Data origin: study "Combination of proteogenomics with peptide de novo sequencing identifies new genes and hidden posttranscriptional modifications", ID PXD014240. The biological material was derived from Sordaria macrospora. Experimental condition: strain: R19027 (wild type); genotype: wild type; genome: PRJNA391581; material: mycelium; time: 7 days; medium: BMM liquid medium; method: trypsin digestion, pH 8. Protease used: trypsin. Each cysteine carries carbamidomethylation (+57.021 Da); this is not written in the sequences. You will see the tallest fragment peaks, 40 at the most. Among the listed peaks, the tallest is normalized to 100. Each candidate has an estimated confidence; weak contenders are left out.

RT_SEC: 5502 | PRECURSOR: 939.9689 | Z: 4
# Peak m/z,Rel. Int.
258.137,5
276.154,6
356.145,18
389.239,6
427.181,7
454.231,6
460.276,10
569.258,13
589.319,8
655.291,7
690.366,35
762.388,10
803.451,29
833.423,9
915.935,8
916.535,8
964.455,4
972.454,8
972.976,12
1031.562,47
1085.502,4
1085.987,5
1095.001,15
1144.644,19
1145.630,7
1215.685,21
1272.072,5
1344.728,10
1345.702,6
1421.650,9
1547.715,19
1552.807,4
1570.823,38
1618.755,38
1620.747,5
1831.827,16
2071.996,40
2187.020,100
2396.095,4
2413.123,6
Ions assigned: 276.15 y2, 356.15 internal PEE, 389.24 y3, 427.18 internal PEEA, 454.23 internal PDIQ, 460.28 y4, 569.26 internal PDIQN(deam), 589.32 y5, 655.29 internal PEEALD, 690.37 y6, 803.45 y7, 915.94 b19²⁺, 916.54 y8, 1031.56 y9, 1085.50 b22-NH3²⁺, 1144.64 y10, 1215.69 y11, 1344.73 y12, 1552.81 y14-H2O, 1570.82 y14, 2072.00 b21, 2187.02 b22, 2396.10 b24-NH3, 2413.12 b24
Peptide candidates:
1. KKYGQSAGNVGDEGGVAPDIQN(deam)PEEALDLITEAIEK [0.55]
2. KKYGQSAGNVGDEGGVAPDIQNPEEALDLITEAIEK with an M+1 precursor [0.10]
3. KKYGQSAGNVGDEGGVAPDIQ(deam)NPEEALDLITEAIEK [0.10]
4. KKYGQSAGN(deam)VGDEGGVAPDIQNPEEALDLITEAIEK [0.10]
Observed mass: 3755.846 Da